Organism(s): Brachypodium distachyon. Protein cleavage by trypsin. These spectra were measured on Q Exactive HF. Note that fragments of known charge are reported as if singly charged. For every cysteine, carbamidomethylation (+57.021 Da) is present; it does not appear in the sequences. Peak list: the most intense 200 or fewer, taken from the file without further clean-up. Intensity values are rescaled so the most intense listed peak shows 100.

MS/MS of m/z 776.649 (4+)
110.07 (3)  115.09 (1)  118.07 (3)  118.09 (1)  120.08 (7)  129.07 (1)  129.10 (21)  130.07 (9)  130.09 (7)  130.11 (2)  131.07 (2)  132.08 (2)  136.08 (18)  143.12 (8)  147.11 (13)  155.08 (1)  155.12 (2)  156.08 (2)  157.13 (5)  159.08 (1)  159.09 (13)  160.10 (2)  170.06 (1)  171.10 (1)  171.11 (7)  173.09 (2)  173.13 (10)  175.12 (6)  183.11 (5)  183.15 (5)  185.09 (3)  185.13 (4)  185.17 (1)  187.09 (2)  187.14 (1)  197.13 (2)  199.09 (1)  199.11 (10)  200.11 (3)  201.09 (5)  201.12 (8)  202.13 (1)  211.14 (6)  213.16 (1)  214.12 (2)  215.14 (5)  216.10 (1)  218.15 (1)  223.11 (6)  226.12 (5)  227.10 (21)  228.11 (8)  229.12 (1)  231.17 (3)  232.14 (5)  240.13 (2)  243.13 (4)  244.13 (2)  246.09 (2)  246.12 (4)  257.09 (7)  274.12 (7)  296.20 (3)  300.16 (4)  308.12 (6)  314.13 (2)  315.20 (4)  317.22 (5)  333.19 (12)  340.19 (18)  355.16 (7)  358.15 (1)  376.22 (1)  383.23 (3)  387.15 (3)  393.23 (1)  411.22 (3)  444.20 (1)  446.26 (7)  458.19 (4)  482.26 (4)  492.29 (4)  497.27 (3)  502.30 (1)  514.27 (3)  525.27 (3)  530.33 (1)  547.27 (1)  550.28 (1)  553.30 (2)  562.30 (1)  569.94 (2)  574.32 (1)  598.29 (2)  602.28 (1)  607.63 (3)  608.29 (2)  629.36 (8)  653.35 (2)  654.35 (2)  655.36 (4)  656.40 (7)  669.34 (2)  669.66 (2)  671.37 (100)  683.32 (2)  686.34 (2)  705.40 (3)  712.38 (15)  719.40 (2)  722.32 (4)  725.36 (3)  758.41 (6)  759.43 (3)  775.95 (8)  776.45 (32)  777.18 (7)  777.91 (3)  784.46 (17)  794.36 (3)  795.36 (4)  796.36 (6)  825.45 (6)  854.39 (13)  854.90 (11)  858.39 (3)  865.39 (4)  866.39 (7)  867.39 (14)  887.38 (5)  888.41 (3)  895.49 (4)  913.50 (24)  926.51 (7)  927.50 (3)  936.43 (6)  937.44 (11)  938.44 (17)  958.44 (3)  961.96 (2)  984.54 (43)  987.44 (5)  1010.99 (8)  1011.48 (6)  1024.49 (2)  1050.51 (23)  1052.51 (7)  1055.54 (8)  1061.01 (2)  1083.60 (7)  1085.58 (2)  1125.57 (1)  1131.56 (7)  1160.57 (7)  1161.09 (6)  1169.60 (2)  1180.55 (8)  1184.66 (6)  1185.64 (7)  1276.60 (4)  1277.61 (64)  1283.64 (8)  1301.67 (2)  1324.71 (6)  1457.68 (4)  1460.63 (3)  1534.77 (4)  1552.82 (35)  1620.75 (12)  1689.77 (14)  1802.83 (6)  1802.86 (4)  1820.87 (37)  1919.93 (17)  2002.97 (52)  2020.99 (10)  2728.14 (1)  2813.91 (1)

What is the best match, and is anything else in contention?
KRNDEEDAKEELYSLVTVAEIPQEGLK
Estimated confidence: 99%

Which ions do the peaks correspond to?
129.10 -> y1-H2O, 130.09 -> y1-NH3, 130.11 -> y1-H2O M+1, 136.08 -> imm(Y), 143.12 -> internal VA-CO, 147.11 -> y1, 171.11 -> internal VA, 173.09 -> internal AE-CO, 173.13 -> internal SL-CO, 183.11 -> internal SL-H2O, 183.15 -> internal IP-CO, 185.17 -> internal LV-CO, 201.09 -> internal AE, 201.12 -> internal SL, 202.13 -> internal SL M+1, 211.14 -> internal IP, 213.16 -> internal LV, 215.14 -> internal EL-CO, 226.12 -> internal PQ, 243.13 -> internal EL, 300.16 -> internal VAE, 317.22 -> y3, 340.19 -> internal EIP, 355.16 -> internal PQE, 411.22 -> internal AEIP, 446.26 -> y4, 514.27 -> b4, 525.27 -> internal PQEGL, 574.32 -> y5, 607.63 -> b15^3, 654.35 -> y6-NH3, 671.37 -> y6, 784.46 -> y7, 854.39 -> b14^2, 887.38 -> b7, 895.49 -> y8-H2O, 913.50 -> y8, 984.54 -> y9, 1010.99 -> b17^2, 1083.60 -> y10, 1160.57 -> b20^2, 1184.66 -> y11, 1457.68 -> b12, 1620.75 -> b13, 1689.77 -> b14-H2O, 1802.86 -> b15-H2O, 1820.87 -> b15, 1919.93 -> b16, 2002.97 -> b17-H2O, 2020.99 -> b17

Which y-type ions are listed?
y1, y3, y4, y5, y6, y7, y8, y9, y10 and y11.

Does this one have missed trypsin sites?
3 skipped, after K1, R2 and K9.

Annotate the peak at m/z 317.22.
The signal at m/z 317.22 is annotated y3: the last 3 residues (GLK), charge 1+.

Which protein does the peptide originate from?
60S ribosomal protein L31 (LOC100838792, I1ID88), residues 86 to 112.